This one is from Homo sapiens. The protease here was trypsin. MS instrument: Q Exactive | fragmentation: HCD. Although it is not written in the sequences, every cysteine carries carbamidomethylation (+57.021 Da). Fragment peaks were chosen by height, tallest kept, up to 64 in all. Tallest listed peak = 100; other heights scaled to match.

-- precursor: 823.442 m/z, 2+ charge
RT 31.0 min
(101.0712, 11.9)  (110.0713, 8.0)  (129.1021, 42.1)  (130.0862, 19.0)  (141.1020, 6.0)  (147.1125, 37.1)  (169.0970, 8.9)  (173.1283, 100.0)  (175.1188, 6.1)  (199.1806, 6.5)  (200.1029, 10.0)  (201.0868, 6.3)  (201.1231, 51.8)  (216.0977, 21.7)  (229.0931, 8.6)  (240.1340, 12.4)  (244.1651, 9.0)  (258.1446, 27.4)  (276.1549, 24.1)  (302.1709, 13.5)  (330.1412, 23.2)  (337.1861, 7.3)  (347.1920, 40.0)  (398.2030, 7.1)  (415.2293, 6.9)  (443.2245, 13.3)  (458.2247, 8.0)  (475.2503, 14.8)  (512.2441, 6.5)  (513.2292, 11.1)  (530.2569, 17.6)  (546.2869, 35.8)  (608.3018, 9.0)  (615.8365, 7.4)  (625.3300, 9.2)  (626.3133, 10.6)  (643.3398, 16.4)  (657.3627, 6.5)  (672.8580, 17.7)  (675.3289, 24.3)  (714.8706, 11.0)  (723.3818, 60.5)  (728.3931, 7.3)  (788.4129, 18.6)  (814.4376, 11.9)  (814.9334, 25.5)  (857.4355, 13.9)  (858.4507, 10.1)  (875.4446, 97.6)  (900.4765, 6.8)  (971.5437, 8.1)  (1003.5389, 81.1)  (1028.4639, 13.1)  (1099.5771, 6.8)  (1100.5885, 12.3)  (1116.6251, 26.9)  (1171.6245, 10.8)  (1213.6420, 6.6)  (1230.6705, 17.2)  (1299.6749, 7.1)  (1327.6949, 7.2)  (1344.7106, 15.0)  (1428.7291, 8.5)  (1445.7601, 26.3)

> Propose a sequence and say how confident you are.
TVTNNLKSLEAQAEK (99%)

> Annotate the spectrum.
101.0712 is Q immonium | 129.1021 is y_1-H2O | 130.0862 is y_1-NH3 | 147.1125 is y_1 | 173.1283 is a_2 | 200.1029 is int(AQ) | 201.0868 is int(EA) | 201.1231 is b_2 | 216.0977 is int(TN) | 229.0931 is int(NN) | 258.1446 is y_2-H2O | 276.1549 is y_2 | 302.1709 is b_3 | 330.1412 is int(TNN) | 347.1920 is y_3 | 398.2030 is b_4-H2O | 443.2245 is int(TNNL) | 458.2247 is y_4-NH3 | 475.2503 is y_4 | 512.2441 is b_5-H2O | 513.2292 is b_5-NH3 | 530.2569 is b_5 | 546.2869 is y_5 | 615.8365 is y_11++ | 625.3300 is b_6-H2O | 626.3133 is b_6-NH3 | 643.3398 is b_6 | 672.8580 is y_12++ | 675.3289 is y_6 | 714.8706 is y_13-NH3++ | 723.3818 is y_13++ | 788.4129 is y_7 | 814.4376 is parent-H2O++ | 814.9334 is parent-NH3++ | 857.4355 is y_8-H2O | 875.4446 is y_8 | 971.5437 is b_9 | 1003.5389 is y_9 | 1100.5885 is b_10 | 1116.6251 is y_10 | 1171.6245 is b_11 | 1213.6420 is y_11-NH3 | 1230.6705 is y_11 | 1344.7106 is y_12 | 1428.7291 is y_13-NH3 | 1445.7601 is y_13

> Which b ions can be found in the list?
b2, b3, b5, b6, b9, b10 and b11.

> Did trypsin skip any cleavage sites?
1 left uncut: after K7.